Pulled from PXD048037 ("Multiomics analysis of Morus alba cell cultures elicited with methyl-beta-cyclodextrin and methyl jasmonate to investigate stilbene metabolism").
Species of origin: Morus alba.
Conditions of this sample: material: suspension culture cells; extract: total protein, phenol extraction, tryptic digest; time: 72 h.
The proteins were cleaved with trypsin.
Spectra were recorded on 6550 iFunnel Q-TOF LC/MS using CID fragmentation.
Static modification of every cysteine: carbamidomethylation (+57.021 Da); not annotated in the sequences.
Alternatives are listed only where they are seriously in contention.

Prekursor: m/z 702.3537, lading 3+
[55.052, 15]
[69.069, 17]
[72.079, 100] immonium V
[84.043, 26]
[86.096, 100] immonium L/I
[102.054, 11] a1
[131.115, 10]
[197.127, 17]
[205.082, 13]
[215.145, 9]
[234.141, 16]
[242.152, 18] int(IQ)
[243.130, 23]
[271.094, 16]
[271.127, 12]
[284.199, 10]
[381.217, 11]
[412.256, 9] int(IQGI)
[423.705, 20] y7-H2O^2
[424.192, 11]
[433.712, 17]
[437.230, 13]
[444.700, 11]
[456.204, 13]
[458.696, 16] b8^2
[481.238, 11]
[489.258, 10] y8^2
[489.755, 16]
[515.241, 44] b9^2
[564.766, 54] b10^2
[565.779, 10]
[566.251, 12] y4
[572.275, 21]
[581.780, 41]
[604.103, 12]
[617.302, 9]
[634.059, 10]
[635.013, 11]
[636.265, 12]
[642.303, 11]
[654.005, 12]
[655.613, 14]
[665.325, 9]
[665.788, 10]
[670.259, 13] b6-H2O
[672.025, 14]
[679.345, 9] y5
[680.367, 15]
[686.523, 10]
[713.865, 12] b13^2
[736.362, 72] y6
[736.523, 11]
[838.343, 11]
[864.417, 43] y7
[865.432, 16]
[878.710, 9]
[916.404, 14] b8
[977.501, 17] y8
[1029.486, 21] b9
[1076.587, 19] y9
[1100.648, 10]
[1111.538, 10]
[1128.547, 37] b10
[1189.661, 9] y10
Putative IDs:
#1 EKDEADEVLVIQGIEFDR: 0.90
Modified residues: none | Elemental formula: C91H145N23O34 | Intensity explained: 53% | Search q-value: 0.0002 | Protein: Polyphenol oxidase (L484_012131, W9RDC2) | Position in protein: 495-512 | Order taken from the database: E1-V8, E15-R18